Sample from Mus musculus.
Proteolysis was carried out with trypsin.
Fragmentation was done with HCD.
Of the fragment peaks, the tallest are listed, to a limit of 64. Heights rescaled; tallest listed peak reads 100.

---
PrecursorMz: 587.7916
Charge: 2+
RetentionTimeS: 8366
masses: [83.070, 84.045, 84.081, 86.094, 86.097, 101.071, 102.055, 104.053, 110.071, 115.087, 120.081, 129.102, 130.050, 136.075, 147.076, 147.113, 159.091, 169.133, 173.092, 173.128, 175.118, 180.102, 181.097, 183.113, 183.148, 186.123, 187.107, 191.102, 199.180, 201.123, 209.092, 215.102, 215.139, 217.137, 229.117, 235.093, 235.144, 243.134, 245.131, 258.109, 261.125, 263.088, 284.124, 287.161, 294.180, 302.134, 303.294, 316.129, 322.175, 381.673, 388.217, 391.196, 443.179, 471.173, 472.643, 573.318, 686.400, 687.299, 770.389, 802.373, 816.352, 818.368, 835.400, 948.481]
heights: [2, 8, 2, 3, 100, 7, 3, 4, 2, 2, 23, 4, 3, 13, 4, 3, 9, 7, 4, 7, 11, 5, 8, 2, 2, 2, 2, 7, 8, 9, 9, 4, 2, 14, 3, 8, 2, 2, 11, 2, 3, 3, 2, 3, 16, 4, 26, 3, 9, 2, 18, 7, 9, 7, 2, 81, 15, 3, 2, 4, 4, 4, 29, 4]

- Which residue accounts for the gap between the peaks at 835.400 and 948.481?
  With a residue mass of 113.084, leucine or isoleucine (L/I) matches the gap of 113.081.

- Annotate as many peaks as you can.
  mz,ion
175.12,y1
573.32,y5
287.16,y5++
686.40,y6
835.40,y7
948.48,y8
818.37,y7-NH3
209.09,b2-H2O
322.18,b3-H2O
471.17,b4-H2O
102.06,a1
217.14,int. IM-CO
235.09,int. IC(mmts)-CO
245.13,int. IM
263.09,int. IC(mmts)
84.05,imm E-H2O
86.10,imm L/I
104.05,imm M

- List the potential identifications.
  EPIC(mmts)LPGIMR
Confidence in the match: 99%

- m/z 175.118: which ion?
  The m/z 175.118 peak is y1, meaning the last residue (R), charge 1+.

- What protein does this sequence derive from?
  LIM domain only 7 (Lmo7, A0AAQ4VMW3), residues 1534 to 1543.

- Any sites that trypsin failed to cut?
  There are none.

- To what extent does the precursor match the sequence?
  That is an error of -1.9 ppm, since the calculated m/z is 587.7927.